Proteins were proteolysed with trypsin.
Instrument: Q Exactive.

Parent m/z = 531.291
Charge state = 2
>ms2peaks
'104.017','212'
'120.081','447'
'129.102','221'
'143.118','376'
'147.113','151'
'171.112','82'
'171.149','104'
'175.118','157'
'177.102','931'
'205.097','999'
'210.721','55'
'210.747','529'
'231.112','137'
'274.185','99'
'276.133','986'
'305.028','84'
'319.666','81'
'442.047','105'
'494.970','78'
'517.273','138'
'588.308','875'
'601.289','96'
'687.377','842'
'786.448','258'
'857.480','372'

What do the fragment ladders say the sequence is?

For the precursor at m/z 531.291 in charge state 2+, the neutral mass is 1060.567 Da.

y series, read from the C-terminus, beginning at water plus a proton (19.018):
y1 175.118: +156.100 = R
y2 274.185: +99.067 = V
y4 517.273: +243.088 = a gap, perhaps D + Q, or E + N, or G + W
y5 588.308: +71.035 = A
y6 687.377: +99.069 = V
y7 786.448: +99.071 = V
y8 857.480: +71.032 = A
Last y ion to whole peptide (MH+): 204.09 = a gap, perhaps F + G

b series, N-terminal residue first, counted from a proton (1.007):
b2 205.097: +204.090 = a gap, perhaps F + G
b3 276.133: +71.036 = A

That gives <gap 204.090>AVVA<gap 243.088>VR; these steps do not settle the rest.

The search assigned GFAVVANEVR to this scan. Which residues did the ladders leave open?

Gap 204.090 -> GF (204.090)
Gap 243.088 -> NE (243.086)
The whole peptide comes to 1060.567 Da, against 1060.567 measured.

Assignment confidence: high
Labelled peaks:
- F immonium, 120.081
- int AV-CO, 143.118
- int AV, 171.112
- y1, 175.118
- a2, 177.102
- b2, 205.097
- y2, 274.185
- b3, 276.133
- y4, 517.273
- y5, 588.308
- y6, 687.377
- y7, 786.448
- y8, 857.480